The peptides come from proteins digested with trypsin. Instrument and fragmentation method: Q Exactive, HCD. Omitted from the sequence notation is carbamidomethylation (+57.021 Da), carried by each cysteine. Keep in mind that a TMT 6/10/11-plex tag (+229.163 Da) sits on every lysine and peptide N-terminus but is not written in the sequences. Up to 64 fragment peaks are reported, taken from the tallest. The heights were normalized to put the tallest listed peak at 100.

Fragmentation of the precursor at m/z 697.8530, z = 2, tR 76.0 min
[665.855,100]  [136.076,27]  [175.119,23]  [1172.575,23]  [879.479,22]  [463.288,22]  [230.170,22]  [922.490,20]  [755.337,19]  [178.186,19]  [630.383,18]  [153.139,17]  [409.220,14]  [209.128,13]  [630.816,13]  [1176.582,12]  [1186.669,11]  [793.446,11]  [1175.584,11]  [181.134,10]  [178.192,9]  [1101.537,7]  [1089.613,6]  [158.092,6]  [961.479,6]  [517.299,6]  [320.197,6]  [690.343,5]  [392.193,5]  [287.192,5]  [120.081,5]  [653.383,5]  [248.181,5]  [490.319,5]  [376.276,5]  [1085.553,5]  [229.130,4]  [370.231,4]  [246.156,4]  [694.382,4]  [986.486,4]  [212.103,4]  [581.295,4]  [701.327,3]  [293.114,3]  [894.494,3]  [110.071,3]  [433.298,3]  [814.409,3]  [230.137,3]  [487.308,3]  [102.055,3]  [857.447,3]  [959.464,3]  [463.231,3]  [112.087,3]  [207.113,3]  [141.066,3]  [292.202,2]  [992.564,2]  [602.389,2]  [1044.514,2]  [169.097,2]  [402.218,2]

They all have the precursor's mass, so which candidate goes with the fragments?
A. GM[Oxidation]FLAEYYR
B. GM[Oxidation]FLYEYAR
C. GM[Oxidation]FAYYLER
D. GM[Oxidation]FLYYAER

B: GM[Oxidation]FLYEYAR. Count of matched b and y ions: 7 for A, 11 for B, 5 for C and 8 for D.

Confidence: near certain
Peak assignments: {"175.119": "y1 +R", "246.156": "y2 +A", "409.220": "y3 +Y", "701.327": "y5 +YE", "814.409": "y6 +L", "961.479": "y7 +F", "287.192": "b1 +G", "581.295": "b3 +M[Oxidation]F", "694.382": "b4 +L", "857.447": "b5 +Y", "986.486": "b6 +E", "158.092": "y1-NH3", "229.130": "y2-NH3", "392.193": "y3-NH3", "1044.514": "y8-CH4SO", "370.231": "b2-CH4SO", "517.299": "b3-CH4SO", "630.383": "b4-CH4SO", "793.446": "b5-CH4SO", "922.490": "b6-CH4SO", "1085.553": "b7-CH4SO", "665.855": "parent-CH4SO^2+", "102.055": "Imm-E", "112.087": "Imm-R-NH3", "120.081": "Imm-F", "136.076": "Imm-Y", "230.170": "intact tag"}